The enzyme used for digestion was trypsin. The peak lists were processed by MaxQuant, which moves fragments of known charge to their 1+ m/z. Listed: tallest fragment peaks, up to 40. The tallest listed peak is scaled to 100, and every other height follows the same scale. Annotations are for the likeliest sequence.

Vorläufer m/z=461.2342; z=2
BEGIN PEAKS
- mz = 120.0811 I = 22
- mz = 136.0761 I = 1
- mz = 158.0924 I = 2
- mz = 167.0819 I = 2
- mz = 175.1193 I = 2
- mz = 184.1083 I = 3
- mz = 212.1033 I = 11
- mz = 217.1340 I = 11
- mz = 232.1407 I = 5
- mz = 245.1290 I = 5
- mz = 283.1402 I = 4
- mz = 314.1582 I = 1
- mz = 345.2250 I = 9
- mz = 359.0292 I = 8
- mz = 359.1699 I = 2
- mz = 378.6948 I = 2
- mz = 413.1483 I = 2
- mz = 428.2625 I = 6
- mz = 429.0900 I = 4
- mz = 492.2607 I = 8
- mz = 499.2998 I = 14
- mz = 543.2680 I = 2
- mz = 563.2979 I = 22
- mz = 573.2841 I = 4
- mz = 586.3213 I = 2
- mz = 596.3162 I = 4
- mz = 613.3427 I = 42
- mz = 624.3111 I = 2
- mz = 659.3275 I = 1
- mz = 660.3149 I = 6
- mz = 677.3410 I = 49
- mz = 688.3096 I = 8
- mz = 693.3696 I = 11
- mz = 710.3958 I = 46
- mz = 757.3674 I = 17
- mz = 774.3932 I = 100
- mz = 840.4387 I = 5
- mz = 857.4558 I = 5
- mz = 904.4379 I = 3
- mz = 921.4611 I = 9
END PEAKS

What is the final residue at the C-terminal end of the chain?
It is arginine (R).

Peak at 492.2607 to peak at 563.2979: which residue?
The match is alanine (A): gap 71.0372, residue mass 71.0371.

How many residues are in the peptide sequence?
Residue count: 8.

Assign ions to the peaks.
immonium F 120.0811, y1-NH3+ 158.0924, y1+ 175.1193, internal PN-CO 184.1083, internal PN 212.1033, a2+ 217.1340, y2+ 232.1407, b2+ 245.1290, internal PNA 283.1402, y3+ 345.2250, b3+ 359.1699, y4-CH4SO+ 428.2625, y4+ 492.2607, y5-CH4SO+ 499.2998, y5+ 563.2979, y6-CH4SO+ 613.3427, y6-NH3+ 660.3149, y6+ 677.3410, y7-CH4SO+ 710.3958, y7-NH3+ 757.3674, y7+ 774.3932, prec+ 921.4611

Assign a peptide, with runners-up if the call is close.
{"FPNAM[Oxidation]LGR": 0.99}

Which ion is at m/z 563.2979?
The signal at m/z 563.2979 corresponds to y5+, namely the last 5 residues (AMLGR), charge 1+.

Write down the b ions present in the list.
b2 and b3.

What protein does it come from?
SFRICE_000145 (LOC118276001, A0A2H1W8M4, Spodoptera frugiperda), residues 29 to 36 (shared; other genes: 1).

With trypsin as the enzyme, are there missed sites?
Missed cleavages: none.